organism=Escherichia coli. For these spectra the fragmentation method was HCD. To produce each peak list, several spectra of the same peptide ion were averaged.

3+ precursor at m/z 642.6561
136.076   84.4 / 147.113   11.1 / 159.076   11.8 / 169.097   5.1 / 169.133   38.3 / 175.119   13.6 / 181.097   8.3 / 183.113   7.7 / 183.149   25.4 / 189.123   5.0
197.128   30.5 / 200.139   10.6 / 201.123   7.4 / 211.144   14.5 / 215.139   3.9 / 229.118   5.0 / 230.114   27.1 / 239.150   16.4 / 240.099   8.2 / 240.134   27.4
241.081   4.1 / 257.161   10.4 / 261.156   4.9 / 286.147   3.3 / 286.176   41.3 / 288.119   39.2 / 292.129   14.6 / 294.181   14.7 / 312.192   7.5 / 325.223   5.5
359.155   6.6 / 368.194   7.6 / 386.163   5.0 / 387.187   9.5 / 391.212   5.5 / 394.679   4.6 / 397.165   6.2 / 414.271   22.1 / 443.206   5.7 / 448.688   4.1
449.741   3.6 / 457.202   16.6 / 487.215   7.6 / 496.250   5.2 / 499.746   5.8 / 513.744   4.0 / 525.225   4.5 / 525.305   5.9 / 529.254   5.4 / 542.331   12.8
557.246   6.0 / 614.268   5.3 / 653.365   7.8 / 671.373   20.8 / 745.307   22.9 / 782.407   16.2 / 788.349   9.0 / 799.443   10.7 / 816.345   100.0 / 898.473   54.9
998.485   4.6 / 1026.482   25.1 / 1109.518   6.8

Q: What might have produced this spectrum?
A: YQQHGMAPLTQEQKPVA (near certain)

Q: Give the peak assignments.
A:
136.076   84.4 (Imm-Y) / 147.113   11.1 (unknown) / 159.076   11.8 (unknown) / 169.097   5.1 (int AP) / 169.133   38.3 (int PV-CO) / 175.119   13.6 (unknown) / 181.097   8.3 (unknown) / 183.113   7.7 (unknown) / 183.149   25.4 (int PL-CO) / 189.123   5.0 (y2)
197.128   30.5 (int PV) / 200.139   10.6 (unknown) / 201.123   7.4 (unknown) / 211.144   14.5 (int PL) / 215.139   3.9 (int LT) / 229.118   5.0 (unknown) / 230.114   27.1 (int TQ) / 239.150   16.4 (unknown) / 240.099   8.2 (unknown) / 240.134   27.4 (unknown)
241.081   4.1 (unknown) / 257.161   10.4 (int QK) / 261.156   4.9 (unknown) / 286.147   3.3 (unknown) / 286.176   41.3 (y3) / 288.119   39.2 (unknown) / 292.129   14.6 (b2) / 294.181   14.7 (int PLT-H2O) / 312.192   7.5 (int PLT) / 325.223   5.5 (int KPV)
359.155   6.6 (int TQE) / 368.194   7.6 (unknown) / 386.163   5.0 (int QEQ) / 387.187   9.5 (unknown) / 391.212   5.5 (y7-H2O++) / 394.679   4.6 (unknown) / 397.165   6.2 (int HGMA) / 414.271   22.1 (y4) / 443.206   5.7 (unknown) / 448.688   4.1 (b8-NH3++)
449.741   3.6 (unknown) / 457.202   16.6 (b8++) / 487.215   7.6 (int TQEQ) / 496.250   5.2 (unknown) / 499.746   5.8 (unknown) / 513.744   4.0 (b9++) / 525.225   4.5 (unknown) / 525.305   5.9 (y5-NH3) / 529.254   5.4 (a4) / 542.331   12.8 (y5)
557.246   6.0 (b4) / 614.268   5.3 (b5) / 653.365   7.8 (y6-H2O) / 671.373   20.8 (y6) / 745.307   22.9 (b6) / 782.407   16.2 (y7-NH3) / 788.349   9.0 (a7) / 799.443   10.7 (unknown) / 816.345   100.0 (b7) / 898.473   54.9 (unknown)
998.485   4.6 (a9) / 1026.482   25.1 (b9) / 1109.518   6.8 (b10-H2O)

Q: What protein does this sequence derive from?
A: Cell division protein FtsZ (ftsZ, P0A9A6), residues 339 to 355.

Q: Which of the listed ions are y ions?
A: y2, y3, y4, y5 and y6.